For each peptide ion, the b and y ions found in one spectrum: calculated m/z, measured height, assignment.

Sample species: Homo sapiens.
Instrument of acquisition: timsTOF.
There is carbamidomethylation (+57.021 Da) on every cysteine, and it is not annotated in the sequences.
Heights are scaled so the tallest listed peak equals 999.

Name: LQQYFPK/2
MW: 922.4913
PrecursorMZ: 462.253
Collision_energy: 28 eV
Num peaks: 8
242.150 949 b2
244.166 999 y2
391.234 809 y3
533.272 490 b4
554.297 769 y4
680.340 549 b5
682.356 989 y5
810.414 599 y6

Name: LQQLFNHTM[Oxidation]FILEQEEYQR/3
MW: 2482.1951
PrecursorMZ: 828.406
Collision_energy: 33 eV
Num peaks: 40
242.150 380 b2
303.178 818 y2
362.667 607 y5^2
370.208 738 b3
426.696 545 y6^2
466.241 653 y3
483.293 392 b4
491.217 488 y7^2
491.759 607 b8^2
547.759 426 y8^2
565.277 568 b9^2
595.283 999 y4
604.301 397 y9^2
638.811 653 b10^2
677.836 891 y10^2
695.353 891 b11^2
724.326 522 y5
744.404 676 b6
751.353 437 y11^2
751.895 437 b12^2
816.416 624 b13^2
852.385 318 y6
881.463 255 b7
927.428 517 y14^2
944.967 403 b15^2
981.427 238 y7
1000.962 437 y15^2
1009.488 505 b16^2
1057.504 965 y16^2
1091.020 221 b17^2
1094.511 272 y8
1121.533 897 y17^2
1129.546 403 b9
1155.049 426 b18^2
1185.563 449 y18^2
1207.595 165 y9
1276.614 414 b10
1389.698 272 b11
1501.699 340 y11
1502.782 238 b12

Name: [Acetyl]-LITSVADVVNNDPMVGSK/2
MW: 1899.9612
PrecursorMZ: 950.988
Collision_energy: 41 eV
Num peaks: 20
291.166 736 y3
370.234 228 b3
390.235 333 y4
457.266 876 b4
556.334 999 b5
618.328 736 y6
627.371 648 b6
733.355 648 y7
742.398 421 b7
841.467 412 b8
847.398 789 y8
940.535 210 b9
961.441 570 y9
1060.509 639 y10
1159.578 377 y11
1168.621 403 b11
1274.604 403 y12
1283.648 386 b12
1345.642 386 y13
1444.710 386 y14

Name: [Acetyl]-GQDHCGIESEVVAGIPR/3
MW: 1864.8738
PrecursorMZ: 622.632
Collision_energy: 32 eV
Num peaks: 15
442.277 633 y4
470.185 881 b8^2
513.314 205 y5
513.701 776 b9^2
578.222 999 b10^2
612.383 403 y6
627.756 899 b11^2
697.236 540 b6
711.451 372 y7
810.320 763 b7
840.494 434 y8
927.526 360 y9
939.362 230 b8
1155.437 261 b10
1254.505 416 b11

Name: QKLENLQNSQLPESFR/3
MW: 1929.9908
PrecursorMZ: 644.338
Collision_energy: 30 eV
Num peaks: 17
318.161 946 y5^2
370.245 359 b3
409.219 480 y3
528.278 884 b9^2
538.262 473 y4
613.330 717 b5
635.315 755 y5
648.849 999 b11^2
726.414 442 b6
748.399 564 y6
854.473 351 b7
876.457 420 y7
963.489 572 y8
968.516 244 b8
1055.548 313 b9
1077.532 427 y9
1296.691 305 b11

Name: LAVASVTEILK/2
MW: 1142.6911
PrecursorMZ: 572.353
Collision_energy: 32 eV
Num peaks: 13
260.197 180 y2
284.197 77 b3
355.234 219 b4
373.281 154 y3
442.266 138 b5
502.324 105 y4
603.371 215 y5
702.440 274 y6
771.425 85 b8
789.472 182 y7
860.509 999 y8
959.577 496 y9
1030.614 111 y10

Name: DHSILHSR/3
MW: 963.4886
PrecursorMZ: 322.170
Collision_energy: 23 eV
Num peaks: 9
253.093 407 b2
262.151 326 y2
340.125 831 b3
395.696 999 b7^2
399.210 445 y3
453.209 217 b4
512.294 565 y4
566.293 527 b5
712.410 690 y6